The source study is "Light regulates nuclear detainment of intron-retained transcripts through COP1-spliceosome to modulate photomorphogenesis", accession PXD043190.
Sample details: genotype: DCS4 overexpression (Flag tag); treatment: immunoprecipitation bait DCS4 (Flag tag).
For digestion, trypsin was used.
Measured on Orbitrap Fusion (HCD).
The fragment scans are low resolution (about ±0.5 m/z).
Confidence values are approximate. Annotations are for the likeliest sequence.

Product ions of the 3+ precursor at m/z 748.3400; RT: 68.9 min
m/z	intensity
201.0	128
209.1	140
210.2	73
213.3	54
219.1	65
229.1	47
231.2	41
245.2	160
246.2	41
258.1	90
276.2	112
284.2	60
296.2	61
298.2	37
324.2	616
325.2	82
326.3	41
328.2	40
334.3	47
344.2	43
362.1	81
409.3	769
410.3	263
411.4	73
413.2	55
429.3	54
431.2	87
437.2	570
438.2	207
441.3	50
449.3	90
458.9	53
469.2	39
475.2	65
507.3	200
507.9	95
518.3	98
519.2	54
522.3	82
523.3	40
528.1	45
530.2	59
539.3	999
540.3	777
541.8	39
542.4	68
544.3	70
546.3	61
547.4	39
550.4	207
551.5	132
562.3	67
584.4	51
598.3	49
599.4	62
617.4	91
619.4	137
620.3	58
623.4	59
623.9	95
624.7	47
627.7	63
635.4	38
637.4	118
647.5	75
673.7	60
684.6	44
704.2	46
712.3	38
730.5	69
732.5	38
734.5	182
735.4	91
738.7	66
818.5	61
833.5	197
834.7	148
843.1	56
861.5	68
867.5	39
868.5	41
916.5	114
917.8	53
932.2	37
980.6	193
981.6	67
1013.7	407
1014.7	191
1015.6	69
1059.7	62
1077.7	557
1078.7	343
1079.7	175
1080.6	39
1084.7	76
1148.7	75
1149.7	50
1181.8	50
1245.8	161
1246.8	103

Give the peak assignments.
276.2: y2 +EK, 518.3: y4 +LE, 647.5: y5 +E, 734.5: y6 +S, 833.5: y7 +V, 980.6: y8 +M(ox), 1077.7: y9 +P, 1148.7: y10 +A, 1245.8: y11 +P, 209.1: b2 +(pyro)-QP, 324.2: b3 +D, 437.2: b4 +L, 550.4: b5 +L, 637.4: b6 +S, 258.1: y2-H2O, 619.4: b6-H2O, 296.2: a3, 409.3: a4, 522.3: a5, 539.3: b10-H2O(2+) or y9(2+), 438.2: b4 M+1, 620.3: b6-H2O M+1, 735.4: y6 M+1, 1078.7: y9 M+1, 1149.7: y10 M+1, 1246.8: y11 M+1

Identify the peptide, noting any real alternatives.
(pyro)-QPDLLSMDDPAPM(ox)VSELEEK (prob. 0.99)

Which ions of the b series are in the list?
b2, b3, b4, b5 and b6.

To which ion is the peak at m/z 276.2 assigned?
m/z 276.2 corresponds to y2, i.e. the last 2 residues (EK), charge 1+.

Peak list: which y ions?
y2, y4, y5, y6, y7, y8, y9, y10 and y11.